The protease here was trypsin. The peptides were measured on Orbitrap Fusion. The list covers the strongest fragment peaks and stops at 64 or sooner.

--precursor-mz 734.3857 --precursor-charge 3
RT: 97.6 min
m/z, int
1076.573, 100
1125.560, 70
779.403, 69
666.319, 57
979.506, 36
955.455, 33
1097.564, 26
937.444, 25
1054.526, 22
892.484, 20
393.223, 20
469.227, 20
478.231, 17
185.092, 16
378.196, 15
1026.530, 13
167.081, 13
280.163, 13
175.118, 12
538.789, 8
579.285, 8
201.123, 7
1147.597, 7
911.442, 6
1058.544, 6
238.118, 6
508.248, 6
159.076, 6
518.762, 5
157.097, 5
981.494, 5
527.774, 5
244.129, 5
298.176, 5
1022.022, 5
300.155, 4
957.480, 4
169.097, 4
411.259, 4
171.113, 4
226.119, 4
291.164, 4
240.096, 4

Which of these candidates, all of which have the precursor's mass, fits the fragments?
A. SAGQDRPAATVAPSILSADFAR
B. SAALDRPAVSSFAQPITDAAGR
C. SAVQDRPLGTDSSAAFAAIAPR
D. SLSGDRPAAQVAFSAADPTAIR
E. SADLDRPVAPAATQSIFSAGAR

It's A: SAGQDRPAATVAPSILSADFAR. Matched b and y ions: 16 for A, 3 for B, 3 for C, 3 for D and 3 for E.

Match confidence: strong, 90%
Identified fragments:
mz,ion
175.12,y1
393.22,y3
508.25,y4
579.29,y5
666.32,y6
779.40,y7
892.48,y8
1076.57,y10
538.79,y10++
1147.60,y11
1022.02,y20++
159.08,b2
955.46,b10
478.23,b10++
1054.53,b11
1125.56,b12
937.44,b10-H2O
469.23,b10-H2O++
518.76,b11-H2O++
1026.53,a11
1097.56,a12
157.10,internal PS-CO
167.08,internal PS-H2O
169.10,internal PA
171.11,internal VA
185.09,internal PS
201.12,internal TV
226.12,internal AAT-H2O
244.13,internal AAT
280.16,internal PSI-H2O
298.18,internal PSI
411.26,internal PSIL